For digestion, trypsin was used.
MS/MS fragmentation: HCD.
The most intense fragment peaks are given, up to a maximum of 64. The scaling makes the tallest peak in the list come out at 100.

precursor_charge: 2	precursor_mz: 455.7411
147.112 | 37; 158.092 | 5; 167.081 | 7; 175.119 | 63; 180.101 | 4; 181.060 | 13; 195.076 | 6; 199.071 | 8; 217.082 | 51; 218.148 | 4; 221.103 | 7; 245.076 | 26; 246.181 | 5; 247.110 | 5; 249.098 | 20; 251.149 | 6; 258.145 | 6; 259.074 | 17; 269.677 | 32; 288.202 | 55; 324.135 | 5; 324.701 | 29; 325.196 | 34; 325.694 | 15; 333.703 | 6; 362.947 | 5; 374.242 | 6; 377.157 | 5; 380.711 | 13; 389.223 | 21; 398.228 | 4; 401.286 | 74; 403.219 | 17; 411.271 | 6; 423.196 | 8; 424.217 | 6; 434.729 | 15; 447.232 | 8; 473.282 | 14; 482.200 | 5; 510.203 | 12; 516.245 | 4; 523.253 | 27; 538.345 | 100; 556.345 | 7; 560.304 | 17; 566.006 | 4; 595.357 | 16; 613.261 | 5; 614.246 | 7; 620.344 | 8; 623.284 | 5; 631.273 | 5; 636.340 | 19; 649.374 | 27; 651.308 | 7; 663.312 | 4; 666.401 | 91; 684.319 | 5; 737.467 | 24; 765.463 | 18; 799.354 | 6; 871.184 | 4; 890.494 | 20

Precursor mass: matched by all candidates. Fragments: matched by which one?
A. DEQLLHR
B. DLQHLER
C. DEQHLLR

DEQHLLR, candidate C.

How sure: almost certain, 99%
Fragment assignments: {"y1+": 175.119, "y2+": 288.202, "y3+": 401.286, "y4+": 538.345, "y4++": 269.677, "y5+": 666.401, "y5++": 333.703, "y6++": 398.228, "b2+": 245.076, "b4+": 510.203, "b5+": 623.284, "y1-NH3+": 158.092, "y5-NH3+": 649.374, "y5-NH3++": 325.196, "y6-H2O++": 389.223, "a2+": 217.082, "a4+": 482.200, "precursor-NH3++": 447.232, "internal HL": 251.149}